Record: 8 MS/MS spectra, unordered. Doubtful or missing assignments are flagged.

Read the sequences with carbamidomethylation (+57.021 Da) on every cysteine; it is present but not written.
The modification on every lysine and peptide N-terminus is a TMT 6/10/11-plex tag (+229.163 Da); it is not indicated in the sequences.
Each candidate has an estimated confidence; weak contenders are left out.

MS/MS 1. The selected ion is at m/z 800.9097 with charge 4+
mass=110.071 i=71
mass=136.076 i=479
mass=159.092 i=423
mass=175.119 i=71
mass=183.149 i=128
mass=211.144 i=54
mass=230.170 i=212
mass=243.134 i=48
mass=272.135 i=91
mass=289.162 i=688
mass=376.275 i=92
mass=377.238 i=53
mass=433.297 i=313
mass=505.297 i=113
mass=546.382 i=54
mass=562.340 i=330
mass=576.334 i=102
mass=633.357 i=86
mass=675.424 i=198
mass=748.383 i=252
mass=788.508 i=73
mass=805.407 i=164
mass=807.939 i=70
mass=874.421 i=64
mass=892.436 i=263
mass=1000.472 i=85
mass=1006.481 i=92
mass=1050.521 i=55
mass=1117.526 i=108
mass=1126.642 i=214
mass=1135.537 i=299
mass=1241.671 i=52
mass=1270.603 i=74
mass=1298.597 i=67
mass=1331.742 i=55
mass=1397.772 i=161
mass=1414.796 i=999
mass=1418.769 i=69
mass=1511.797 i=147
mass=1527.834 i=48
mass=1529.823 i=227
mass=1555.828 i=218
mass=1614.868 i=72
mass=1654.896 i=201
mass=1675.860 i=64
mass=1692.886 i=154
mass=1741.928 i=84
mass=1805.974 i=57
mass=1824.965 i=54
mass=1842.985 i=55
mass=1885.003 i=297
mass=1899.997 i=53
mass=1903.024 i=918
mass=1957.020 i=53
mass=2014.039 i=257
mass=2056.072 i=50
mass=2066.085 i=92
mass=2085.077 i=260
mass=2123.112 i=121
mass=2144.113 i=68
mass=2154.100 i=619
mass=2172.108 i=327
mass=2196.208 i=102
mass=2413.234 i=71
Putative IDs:
#1 FQAGN[Deamidated]GSWGYPIYNGTLKREPDNR at M+1, probability 90%
Calculated mass: 3198.6252 Da; Observed mass: 3199.610 Da (M+1 peak); Order taken from the database: W8-G9, P11-N14, G15-D22
Fragment ions: 136.076 is immonium Y, 159.092 is immonium W, 175.119 is y1, 183.149 is internal PI-CO, 211.144 is internal PI, 230.170 is tag ion, 272.135 is y2-NH3, 289.162 is y2, 377.238 is b1, 505.297 is b2, 576.334 is b3, 633.357 is b4, 748.383 is b5, 805.407 is b6, 874.421 is b7-H2O, 892.436 is b7, 1117.526 is b9-H2O, 1135.537 is b9, 1270.603 is a10, 1298.597 is b10, 1397.772 is y10-NH3, 1414.796 is y10, 1885.003 is y14-NH3

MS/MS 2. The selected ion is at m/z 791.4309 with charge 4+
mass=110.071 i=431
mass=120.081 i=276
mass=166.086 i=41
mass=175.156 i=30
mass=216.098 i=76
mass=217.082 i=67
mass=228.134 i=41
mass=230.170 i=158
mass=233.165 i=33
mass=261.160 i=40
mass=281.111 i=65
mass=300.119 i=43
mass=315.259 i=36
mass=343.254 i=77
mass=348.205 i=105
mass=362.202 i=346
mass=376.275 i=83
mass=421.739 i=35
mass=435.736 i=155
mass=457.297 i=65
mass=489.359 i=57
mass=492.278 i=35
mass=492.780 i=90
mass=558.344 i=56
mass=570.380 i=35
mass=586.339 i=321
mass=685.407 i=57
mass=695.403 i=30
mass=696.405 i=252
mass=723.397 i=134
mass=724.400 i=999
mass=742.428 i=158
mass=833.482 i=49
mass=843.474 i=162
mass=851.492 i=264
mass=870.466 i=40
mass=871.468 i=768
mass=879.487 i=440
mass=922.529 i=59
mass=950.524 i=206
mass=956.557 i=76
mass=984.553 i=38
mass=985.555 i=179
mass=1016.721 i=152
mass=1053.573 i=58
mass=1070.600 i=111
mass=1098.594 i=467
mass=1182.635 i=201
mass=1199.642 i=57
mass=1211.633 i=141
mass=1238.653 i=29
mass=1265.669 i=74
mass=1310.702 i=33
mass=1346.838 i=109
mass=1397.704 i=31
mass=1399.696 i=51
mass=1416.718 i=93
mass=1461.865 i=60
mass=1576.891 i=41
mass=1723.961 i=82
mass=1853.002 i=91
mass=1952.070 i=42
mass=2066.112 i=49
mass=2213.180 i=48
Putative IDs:
#1 ILNN[Deamidated]GHAFNVEFDDSQDKAVLK, probability 98%
Calculated mass: 3161.6966 Da; Precursor mass error: -0.7 ppm; Observed mass: 3161.694 Da; Order taken from the database: L2-N3, S15-D17, K18-V20
Fragment ions: 110.071 is immonium H, 120.081 is immonium F, 230.170 is tag ion, 315.259 is a1, 343.254 is b1, 376.275 is y1, 489.359 is y2, 570.380 is b3, 685.407 is b4, 742.428 is b5, 851.492 is a6, 879.487 is b6, 922.529 is a7, 950.524 is b7, 1016.721 is y5, 1211.633 is b9, 1310.702 is b10, 1346.838 is y8, 1461.865 is y9, 1576.891 is y10, 1723.961 is y11, 1853.002 is y12, 1952.070 is y13, 2066.112 is y14, 2213.180 is y15

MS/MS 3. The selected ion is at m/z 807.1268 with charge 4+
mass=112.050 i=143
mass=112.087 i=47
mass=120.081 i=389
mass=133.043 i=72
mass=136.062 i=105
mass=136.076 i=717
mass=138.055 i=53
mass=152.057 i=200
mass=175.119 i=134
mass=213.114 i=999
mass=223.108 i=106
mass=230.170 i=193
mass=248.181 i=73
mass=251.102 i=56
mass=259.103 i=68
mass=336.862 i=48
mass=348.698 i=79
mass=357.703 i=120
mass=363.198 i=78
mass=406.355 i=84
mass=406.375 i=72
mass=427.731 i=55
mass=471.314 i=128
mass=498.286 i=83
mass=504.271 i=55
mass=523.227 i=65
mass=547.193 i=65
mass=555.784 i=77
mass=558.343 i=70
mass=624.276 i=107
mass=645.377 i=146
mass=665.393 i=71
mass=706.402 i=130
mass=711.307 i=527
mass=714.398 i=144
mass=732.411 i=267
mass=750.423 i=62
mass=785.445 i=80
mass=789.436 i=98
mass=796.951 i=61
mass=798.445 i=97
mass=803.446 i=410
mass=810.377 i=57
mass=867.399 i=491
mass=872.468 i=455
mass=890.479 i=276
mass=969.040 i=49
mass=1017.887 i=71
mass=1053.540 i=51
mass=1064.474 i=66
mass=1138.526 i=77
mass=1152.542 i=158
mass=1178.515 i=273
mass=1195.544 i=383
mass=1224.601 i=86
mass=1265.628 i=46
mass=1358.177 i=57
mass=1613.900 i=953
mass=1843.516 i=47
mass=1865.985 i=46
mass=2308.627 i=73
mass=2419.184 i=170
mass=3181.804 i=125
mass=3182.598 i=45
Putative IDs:
#1 LQSSSASYGGGFGGGSCQ[Deamidated]LGGGRGVSTCSTR, probability 85%
#2 LQSSSASYGGGFGGGSCQLGGGRGVSTCSTR at M+1, probability 5%
Calculated mass: 3224.4778 Da; Precursor mass error: +0.1 ppm; Observed mass: 3224.478 Da; Order taken from the database: L1-Q2, F12-R23, S29-T30
Fragment ions under the best match: 112.087 is immonium R-NH3, 120.081 is immonium F, 133.043 is immonium C(cam), 136.076 is immonium Y, 175.119 is y1, 223.108 is internal SY-CO, 230.170 is tag ion, 251.102 is internal SY, 259.103 is internal GGGS, 363.198 is y3, 471.314 is b2, 523.227 is y4, 558.343 is b3, 624.276 is y5, 645.377 is b4, 711.307 is y6, 714.398 is b5-H2O, 732.411 is b5, 803.446 is b6, 810.377 is y7, 867.399 is y8, 872.468 is b7-H2O, 890.479 is b7, 1053.540 is b8, 1224.601 is b11

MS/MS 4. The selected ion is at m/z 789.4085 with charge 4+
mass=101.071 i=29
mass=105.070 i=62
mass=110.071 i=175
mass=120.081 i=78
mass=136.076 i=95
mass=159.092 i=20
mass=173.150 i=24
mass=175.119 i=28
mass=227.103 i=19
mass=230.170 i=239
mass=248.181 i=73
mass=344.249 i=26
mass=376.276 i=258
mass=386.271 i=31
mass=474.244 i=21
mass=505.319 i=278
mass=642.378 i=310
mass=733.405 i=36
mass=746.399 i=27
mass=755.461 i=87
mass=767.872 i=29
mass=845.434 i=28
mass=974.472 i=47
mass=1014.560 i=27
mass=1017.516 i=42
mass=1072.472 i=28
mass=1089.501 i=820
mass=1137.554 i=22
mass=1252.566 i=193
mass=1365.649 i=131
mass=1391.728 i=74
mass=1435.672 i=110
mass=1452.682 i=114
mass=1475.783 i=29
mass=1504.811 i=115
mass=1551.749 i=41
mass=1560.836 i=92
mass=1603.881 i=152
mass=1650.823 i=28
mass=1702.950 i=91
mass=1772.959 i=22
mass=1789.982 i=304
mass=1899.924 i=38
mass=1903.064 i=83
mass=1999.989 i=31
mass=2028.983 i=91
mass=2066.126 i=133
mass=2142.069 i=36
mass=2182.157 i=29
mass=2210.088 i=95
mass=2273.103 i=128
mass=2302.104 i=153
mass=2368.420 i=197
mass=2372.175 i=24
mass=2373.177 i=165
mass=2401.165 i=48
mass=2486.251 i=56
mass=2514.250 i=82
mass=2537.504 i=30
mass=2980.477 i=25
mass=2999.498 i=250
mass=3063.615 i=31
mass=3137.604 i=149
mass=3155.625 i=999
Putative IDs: no reliable match
Observed mass: 3153.605 Da

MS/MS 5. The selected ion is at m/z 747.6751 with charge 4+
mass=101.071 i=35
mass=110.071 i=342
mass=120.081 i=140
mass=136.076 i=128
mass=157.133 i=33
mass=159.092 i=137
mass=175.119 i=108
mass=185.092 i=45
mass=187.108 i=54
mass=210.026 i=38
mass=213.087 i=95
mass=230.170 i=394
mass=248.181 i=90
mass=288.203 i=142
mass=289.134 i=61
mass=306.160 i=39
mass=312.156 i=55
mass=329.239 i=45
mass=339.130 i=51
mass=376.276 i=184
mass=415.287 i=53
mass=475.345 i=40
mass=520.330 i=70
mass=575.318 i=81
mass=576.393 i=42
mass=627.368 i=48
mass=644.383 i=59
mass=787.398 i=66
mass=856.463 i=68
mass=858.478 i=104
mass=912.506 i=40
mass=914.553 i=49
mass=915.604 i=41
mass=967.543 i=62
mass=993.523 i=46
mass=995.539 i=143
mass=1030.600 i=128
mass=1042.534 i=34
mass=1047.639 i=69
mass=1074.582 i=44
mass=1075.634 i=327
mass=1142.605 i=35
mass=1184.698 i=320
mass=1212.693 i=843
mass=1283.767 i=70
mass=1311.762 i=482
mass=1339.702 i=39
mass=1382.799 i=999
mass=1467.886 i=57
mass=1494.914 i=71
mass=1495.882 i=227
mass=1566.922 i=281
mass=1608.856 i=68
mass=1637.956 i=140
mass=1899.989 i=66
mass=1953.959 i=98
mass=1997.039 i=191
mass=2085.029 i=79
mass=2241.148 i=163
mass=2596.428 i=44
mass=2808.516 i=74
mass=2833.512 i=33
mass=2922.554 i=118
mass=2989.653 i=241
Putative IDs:
#1 KGVTACHVALAAYLCGKPDVAV, probability 90%
Calculated mass: 2986.6705 Da; Precursor mass error: +0.3 ppm; Observed mass: 2986.671 Da; Order taken from the database: K1-A5, Y13-L14, G16-V22
Fragment ions: 110.071 is immonium H, 136.076 is immonium Y, 185.092 is internal PD-CO, 213.087 is internal PD, 230.170 is tag ion, 312.156 is internal PDV, 415.287 is internal GK, 575.318 is internal CGK, 627.368 is internal GKPD, 914.553 is y7, 915.604 is b5, 1047.639 is a6, 1074.582 is y8, 1075.634 is b6, 1184.698 is a7, 1212.693 is b7, 1283.767 is a8, 1311.762 is b8, 1382.799 is b9, 1467.886 is a10, 1495.882 is b10, 1566.922 is b11, 1637.956 is b12

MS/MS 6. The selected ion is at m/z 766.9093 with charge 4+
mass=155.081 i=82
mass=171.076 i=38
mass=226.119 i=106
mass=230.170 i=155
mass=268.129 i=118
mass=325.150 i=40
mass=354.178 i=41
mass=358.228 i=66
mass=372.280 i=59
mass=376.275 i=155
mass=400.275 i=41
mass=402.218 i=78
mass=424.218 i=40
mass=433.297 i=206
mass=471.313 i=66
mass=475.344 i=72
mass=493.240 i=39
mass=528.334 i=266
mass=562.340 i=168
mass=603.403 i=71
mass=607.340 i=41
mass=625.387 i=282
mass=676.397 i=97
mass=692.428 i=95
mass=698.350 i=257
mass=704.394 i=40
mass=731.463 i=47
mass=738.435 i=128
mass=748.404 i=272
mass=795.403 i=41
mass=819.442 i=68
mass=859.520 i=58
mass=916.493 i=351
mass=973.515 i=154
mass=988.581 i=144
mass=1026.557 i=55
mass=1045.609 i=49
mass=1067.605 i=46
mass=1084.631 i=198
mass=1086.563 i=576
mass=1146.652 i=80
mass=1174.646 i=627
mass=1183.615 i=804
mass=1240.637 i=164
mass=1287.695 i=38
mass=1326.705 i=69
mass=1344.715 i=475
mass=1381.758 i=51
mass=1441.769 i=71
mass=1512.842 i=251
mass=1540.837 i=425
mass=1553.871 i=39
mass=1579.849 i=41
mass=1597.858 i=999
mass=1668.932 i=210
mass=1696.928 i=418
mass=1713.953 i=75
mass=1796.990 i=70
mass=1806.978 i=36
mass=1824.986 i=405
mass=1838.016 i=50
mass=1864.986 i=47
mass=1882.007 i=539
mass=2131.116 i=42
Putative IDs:
#1 GDTGAKGEP[Oxidation]GPVGVQGPP[Oxidation]GPAGEEGK, probability 90%
Calculated mass: 3063.6081 Da; Precursor mass error: -0.0 ppm; Observed mass: 3063.608 Da; Order taken from the database: G1-D2, T3-K6, G22-E23
Fragment ions: 155.081 is internal GP, 171.076 is internal P[Oxidation]G, 226.119 is internal GPA, 230.170 is tag ion, 268.129 is internal P[Oxidation]GP, 325.150 is internal GPP[Oxidation]G, 376.275 is y1, 402.218 is b2, 424.218 is internal P[Oxidation]GPVG, 433.297 is y2, 493.240 is internal PP[Oxidation]GPAG, 562.340 is y3, 748.404 is y5, 819.442 is y6, 916.493 is y7, 973.515 is y8, 988.581 is b6, 1045.609 is b7, 1086.563 is y9, 1146.652 is a8, 1174.646 is b8, 1183.615 is y10, 1240.637 is y11, 1287.695 is b9, 1326.705 is b10-H2O, 1344.715 is b10, 1441.769 is b11, 1512.842 is a12, 1540.837 is b12, 1579.849 is b13-H2O, 1597.858 is b13, 1668.932 is a14, 1696.928 is b14, 1796.990 is a15, 1806.978 is b15-H2O, 1824.986 is b15, 1864.986 is b16-NH3, 1882.007 is b16, 2131.116 is b19-H2O

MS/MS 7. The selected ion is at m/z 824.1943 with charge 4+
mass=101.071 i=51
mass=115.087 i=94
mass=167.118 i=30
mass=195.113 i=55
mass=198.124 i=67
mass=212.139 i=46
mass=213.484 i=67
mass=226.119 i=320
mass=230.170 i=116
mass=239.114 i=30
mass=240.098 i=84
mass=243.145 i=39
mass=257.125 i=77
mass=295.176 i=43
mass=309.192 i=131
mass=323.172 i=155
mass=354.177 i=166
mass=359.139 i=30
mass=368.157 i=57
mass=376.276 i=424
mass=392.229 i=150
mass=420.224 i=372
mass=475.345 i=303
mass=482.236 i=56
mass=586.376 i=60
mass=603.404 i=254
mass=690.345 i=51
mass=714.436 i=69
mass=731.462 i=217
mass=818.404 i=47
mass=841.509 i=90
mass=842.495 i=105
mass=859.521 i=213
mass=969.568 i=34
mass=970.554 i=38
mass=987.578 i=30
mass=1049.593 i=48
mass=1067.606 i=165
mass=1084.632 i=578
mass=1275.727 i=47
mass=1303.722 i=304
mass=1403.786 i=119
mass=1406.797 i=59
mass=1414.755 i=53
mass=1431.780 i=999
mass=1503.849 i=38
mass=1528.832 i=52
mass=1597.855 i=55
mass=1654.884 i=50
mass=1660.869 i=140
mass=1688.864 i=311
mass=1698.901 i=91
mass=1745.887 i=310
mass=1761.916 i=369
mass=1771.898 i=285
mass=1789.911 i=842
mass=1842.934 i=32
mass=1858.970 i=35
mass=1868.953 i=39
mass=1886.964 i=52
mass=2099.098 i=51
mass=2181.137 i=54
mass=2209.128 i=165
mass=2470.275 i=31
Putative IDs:
#1 MNSQQQKQPCTPPPQPQQQQVK at M+1, probability 99%
Calculated mass: 3291.7425 Da; Observed mass: 3292.748 Da (M+1 peak); Order taken from the database: M1-Q4, Q6-K7, P13-Q15
Fragment ions: 101.071 is immonium Q, 167.118 is internal PP-CO, 195.113 is internal PP, 198.124 is internal QP-CO, 226.119 is internal QP, 230.170 is tag ion, 257.125 is internal QQ, 323.172 is internal PPQ, 354.177 is internal QPQ, 359.139 is internal PCT, 376.276 is y1, 420.224 is internal PPPQ, 475.345 is y2, 482.236 is internal QPQQ, 586.376 is y3-NH3, 603.404 is y3, 690.345 is b4, 714.436 is y4-NH3, 731.462 is y4, 818.404 is b5, 842.495 is y5-NH3, 859.521 is y5, 970.554 is y6-NH3, 987.578 is y6, 1067.606 is y7-NH3, 1084.632 is y7, 1275.727 is a7, 1303.722 is b7, 1403.786 is a8, 1406.797 is y10, 1414.755 is b8-NH3, 1431.780 is b8, 1503.849 is y11, 1528.832 is b9, 1660.869 is a10, 1688.864 is b10, 1761.916 is a11, 1771.898 is b11-H2O, 1789.911 is b11, 1858.970 is a12, 1868.953 is b12-H2O, 1886.964 is b12, 2181.137 is a15, 2209.128 is b15

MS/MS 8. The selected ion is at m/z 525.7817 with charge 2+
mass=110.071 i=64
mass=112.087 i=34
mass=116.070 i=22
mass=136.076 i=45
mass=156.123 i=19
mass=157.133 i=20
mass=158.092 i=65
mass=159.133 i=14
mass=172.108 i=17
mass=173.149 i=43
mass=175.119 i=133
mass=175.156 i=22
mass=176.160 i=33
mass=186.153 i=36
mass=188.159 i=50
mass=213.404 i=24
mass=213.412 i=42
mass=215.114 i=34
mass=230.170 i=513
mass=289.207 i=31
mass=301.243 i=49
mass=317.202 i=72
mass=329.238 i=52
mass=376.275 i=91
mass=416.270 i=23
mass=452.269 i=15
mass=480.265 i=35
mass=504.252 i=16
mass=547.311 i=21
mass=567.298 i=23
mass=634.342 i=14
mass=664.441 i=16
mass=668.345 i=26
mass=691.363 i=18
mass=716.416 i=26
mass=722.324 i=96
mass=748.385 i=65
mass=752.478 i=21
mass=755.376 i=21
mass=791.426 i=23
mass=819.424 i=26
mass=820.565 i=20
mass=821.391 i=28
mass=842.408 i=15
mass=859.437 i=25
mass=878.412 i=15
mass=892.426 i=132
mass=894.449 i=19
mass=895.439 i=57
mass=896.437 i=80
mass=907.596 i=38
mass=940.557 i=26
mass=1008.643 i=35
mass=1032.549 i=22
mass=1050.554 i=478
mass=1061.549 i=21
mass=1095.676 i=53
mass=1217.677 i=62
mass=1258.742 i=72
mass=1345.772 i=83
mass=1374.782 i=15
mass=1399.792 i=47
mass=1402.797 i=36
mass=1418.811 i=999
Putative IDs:
#1 VSMSGGAGR, probability 90%
Calculated mass: 1049.5491 Da; Precursor mass error: -0.2 ppm; Observed mass: 1049.549 Da; Order taken from the database: none
Fragment ions: 112.087 is immonium R-NH3, 158.092 is y1-NH3, 175.119 is y1, 215.114 is y2-NH3, 230.170 is tag ion, 301.243 is a1, 329.238 is b1, 416.270 is b2, 504.252 is y6, 547.311 is b3, 634.342 is b4, 691.363 is b5, 722.324 is y8, 748.385 is b6, 791.426 is a7, 819.424 is b7, 1050.554 is precursor

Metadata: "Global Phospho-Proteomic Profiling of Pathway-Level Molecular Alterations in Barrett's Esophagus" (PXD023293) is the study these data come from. Sample species: Homo sapiens. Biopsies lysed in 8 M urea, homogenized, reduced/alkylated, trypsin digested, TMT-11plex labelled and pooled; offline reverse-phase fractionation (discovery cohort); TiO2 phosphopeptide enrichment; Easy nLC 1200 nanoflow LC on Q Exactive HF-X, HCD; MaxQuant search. Peptides were generated by digestion with trypsin. Acquisition was done on Q Exactive HF-X. Charge deconvolution was applied to those fragments whose charge was readable.